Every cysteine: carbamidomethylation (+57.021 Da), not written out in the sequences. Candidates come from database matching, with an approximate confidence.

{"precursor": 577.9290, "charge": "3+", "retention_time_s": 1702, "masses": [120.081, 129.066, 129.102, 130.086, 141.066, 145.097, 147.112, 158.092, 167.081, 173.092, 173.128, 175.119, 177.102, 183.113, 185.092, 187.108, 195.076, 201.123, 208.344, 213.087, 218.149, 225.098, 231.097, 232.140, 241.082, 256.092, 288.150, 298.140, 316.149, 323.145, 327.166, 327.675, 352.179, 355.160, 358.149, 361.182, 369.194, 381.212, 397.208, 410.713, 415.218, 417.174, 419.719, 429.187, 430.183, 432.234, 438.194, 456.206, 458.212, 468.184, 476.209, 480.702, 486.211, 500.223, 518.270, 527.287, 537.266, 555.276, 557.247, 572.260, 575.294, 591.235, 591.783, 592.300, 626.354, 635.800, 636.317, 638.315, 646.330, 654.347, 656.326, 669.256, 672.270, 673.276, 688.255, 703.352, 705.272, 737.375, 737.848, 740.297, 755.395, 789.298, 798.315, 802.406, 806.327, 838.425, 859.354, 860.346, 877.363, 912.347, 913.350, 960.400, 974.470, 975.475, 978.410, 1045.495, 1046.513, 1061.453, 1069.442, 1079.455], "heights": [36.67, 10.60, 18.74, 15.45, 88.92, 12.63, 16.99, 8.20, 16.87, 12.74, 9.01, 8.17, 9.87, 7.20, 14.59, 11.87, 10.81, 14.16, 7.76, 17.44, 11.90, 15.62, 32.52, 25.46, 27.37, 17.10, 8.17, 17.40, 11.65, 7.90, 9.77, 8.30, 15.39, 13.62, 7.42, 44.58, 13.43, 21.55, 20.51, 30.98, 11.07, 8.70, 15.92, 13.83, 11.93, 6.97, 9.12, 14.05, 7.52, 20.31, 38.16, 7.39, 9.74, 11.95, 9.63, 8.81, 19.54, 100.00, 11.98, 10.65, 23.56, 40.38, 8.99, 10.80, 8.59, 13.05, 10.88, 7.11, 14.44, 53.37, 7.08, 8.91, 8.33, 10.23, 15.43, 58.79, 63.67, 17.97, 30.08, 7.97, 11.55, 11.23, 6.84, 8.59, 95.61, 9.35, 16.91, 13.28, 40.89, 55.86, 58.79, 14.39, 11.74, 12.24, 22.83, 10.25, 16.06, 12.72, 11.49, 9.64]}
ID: EEGFSHAGDVGAGHYAK
How sure: 99%
Theoretical neutral mass: 1730.7649 Da
Error: +0.2 ppm
Matched intensity: 28%
Protein match: 6-phosphogluconate dehydrogenase-like protein (RAM_00015, A0A9R0NQ06)
Protein positions: 150-166
Measured neutral mass: 1730.765 Da
Assignments:
120.081,F immonium
129.102,y1-18
130.086,y1-17
147.112,y1
201.123,y2-17
218.149,y2
231.097,a2
241.082,b2-18
288.150,y5^2
323.145,int. GAGH
352.179,y7^2
358.149,int. GHY
381.212,y3
429.187,int. GFSH
518.270,y4
572.260,parent-17^3
575.294,y5
591.783,y12^2
646.330,y6
669.256,b6-18
703.352,y7
740.297,b7-18
802.406,y8
912.347,b9-18
913.350,b9-18 13C
974.470,y10
975.475,y10 13C
1045.495,y11

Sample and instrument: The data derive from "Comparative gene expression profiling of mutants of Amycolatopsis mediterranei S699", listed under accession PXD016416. Derived from Amycolatopsis mediterranei S699. Recorded for this sample: material: cells. Digestion enzyme: trypsin. Spectra from Q Exactive.